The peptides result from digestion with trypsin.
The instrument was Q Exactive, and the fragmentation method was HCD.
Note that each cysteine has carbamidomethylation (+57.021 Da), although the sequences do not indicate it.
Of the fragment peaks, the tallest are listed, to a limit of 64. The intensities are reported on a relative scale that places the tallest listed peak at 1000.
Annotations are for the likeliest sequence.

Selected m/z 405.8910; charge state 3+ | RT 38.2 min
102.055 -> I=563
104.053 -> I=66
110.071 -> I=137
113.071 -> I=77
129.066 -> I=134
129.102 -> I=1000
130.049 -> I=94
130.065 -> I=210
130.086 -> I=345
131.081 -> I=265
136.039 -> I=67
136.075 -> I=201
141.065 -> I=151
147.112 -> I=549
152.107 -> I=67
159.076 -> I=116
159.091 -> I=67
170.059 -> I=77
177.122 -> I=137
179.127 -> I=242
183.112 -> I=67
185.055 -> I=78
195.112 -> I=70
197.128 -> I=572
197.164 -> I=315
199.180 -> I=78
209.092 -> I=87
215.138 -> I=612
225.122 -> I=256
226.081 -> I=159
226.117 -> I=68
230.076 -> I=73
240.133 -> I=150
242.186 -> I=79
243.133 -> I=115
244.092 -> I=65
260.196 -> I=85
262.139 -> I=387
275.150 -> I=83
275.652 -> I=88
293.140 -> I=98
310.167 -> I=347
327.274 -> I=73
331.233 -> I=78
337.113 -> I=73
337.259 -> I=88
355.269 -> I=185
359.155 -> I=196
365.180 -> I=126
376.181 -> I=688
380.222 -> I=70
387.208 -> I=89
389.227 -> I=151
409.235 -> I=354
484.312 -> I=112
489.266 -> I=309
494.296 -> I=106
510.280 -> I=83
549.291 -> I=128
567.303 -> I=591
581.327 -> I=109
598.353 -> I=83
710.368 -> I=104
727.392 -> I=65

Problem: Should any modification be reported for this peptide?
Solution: No modification to report.

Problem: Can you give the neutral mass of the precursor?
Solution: Taking the proton mass 1.00728 off the m/z and then multiplying by 3 gives 1214.651 Da.

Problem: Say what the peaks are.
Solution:
y1+ 147.11
y2+ 262.14
y3+ 376.18
y4+ 489.27
b2+ 242.19
b3+ 355.27
b4+ 484.31
b5+ 598.35
b6+ 727.39
y1-H2O+ 129.10
y1-NH3+ 130.09
y3-NH3+ 359.16
b3-H2O+ 337.26
b5-NH3+ 581.33
b6-NH3+ 710.37
a3+ 327.27
Imm-E 102.06

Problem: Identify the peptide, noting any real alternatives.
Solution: KILENELNDK, probability 0.99

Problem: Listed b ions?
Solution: b2, b3, b4, b5 and b6.

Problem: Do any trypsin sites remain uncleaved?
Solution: The sequence shows 1: after K1.

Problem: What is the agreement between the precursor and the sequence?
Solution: A theoretical m/z of 405.8908 puts the error at +0.4 ppm.